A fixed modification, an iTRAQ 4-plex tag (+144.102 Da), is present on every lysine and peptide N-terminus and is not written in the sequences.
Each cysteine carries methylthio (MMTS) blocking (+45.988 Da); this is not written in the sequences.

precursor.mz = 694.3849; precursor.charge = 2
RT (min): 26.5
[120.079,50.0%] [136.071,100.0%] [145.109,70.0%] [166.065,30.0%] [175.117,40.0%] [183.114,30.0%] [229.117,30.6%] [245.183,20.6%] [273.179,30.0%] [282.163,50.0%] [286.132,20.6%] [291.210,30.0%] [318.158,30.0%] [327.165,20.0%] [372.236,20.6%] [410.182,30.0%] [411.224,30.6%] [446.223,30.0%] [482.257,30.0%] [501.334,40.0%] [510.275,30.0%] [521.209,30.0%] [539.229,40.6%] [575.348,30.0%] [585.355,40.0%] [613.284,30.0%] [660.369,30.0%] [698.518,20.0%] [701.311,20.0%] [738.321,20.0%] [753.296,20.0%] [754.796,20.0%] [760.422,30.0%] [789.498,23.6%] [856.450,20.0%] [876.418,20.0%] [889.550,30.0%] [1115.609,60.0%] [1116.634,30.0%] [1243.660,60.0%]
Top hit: QYYTLSVLTR [probable]
Modifications: only the fixed ones; Formula: C61[13C]3H102N15[15N]O18; Precursor mass error: -5.5 ppm; Explained intensity: 17%; Backbone bonds with an ion: 4 of 9; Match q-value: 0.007; Source protein: 23 kDa subunit of oxygen evolving system of photosystem II (COLO4_29888, A0A1R3HCQ1); Protein's organism: Corchorus olitorius; Precursor neutral mass: 1386.755 Da
Peak annotations: 145.11 = tag ion, 175.12 = y_1, 575.35 = y_5, 789.50 = y_7, 1115.61 = y_9

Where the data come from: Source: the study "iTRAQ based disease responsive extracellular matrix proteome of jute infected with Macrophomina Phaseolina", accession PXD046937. Taxon: Corchorus olitorius. Experimental condition: run type: fraction series; material: seedling extracellular matrix; extract: CaCl2-extracted cell wall proteins; itraq mix: uninfected control (114), Macrophomina phaseolina infected 24 h (115), 48 h (116), 96 h (117); fraction: SCX fraction 4. The proteins underwent trypsin digestion. Tandem mass spectra were obtained on TripleTOF 6600.